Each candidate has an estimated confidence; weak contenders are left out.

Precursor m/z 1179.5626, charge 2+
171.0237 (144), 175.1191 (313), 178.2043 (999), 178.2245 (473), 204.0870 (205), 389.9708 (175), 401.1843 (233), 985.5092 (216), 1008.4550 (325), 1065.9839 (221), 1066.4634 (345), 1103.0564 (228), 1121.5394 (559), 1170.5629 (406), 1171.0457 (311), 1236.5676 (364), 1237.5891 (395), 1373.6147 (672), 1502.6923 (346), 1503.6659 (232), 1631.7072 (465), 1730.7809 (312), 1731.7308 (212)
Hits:
1. KVWDVVEEHDIGC[Carbamidomethyl]TAGSGKDR (90%)
Modified residues: carbamidomethylation on C13; Molecular formula: C99H156N30O35S; Precursor error: +1.5 ppm; Intensity explained: 59%; Taxon: Macaca mulatta; Measured neutral mass: 2357.111 Da
What each peak is: [(175.1191, "y1"), (401.1843, "int. VWD"), (985.5092, "b8"), (1008.4550, "y10"), (1065.9839, "y19^2+"), (1121.5394, "y11"), (1170.5629, "precursor-18^2+"), (1171.0457, "precursor-17^2+"), (1236.5676, "y12"), (1237.5891, "b10"), (1373.6147, "y13"), (1631.7072, "y15"), (1730.7809, "y16")]

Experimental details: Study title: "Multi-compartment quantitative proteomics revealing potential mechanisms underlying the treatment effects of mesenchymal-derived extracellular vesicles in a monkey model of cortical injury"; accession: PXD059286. The sample derives from Macaca mulatta. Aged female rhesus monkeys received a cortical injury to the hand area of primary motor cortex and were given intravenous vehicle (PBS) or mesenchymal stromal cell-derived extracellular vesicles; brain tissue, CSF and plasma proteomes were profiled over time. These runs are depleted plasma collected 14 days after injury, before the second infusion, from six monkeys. The sample: material: depleted plasma; health: cortical injury of primary motor cortex; time: 14 days after injury (before second infusion). The digestion used trypsin. The mass spectrometer used was Orbitrap Fusion Lumos, with HCD as the fragmentation method.